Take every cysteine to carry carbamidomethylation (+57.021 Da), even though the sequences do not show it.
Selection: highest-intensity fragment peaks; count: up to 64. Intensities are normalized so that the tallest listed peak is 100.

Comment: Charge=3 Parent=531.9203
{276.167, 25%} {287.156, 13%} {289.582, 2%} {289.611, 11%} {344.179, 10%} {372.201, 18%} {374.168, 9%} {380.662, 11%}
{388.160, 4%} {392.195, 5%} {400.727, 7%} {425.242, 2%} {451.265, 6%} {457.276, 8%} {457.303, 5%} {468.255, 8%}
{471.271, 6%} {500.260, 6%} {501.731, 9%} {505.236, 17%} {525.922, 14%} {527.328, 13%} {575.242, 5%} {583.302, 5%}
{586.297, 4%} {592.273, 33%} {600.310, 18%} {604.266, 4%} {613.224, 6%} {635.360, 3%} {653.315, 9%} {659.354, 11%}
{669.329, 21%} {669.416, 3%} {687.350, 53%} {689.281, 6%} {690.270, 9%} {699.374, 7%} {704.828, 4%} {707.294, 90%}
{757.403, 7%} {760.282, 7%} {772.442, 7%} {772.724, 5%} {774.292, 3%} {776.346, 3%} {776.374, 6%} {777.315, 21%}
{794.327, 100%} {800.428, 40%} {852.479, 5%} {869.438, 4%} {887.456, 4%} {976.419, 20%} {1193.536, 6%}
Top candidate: EVTDFDSFTEYLK (more likely than not)
Observed mass: 1592.739 Da
Fragment matches: y6 800.428, y7 887.456, b5 592.273, b6 707.294, b7 794.327, y7-H2O 869.438, b6-H2O 689.281, precursor-H2O^3 525.922

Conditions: The sample was obtained from Flavobacterium johnsoniae. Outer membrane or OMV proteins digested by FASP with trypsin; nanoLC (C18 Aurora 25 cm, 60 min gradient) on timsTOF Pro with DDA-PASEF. Proteins were digested with trypsin. Instrument: timsTOF Pro.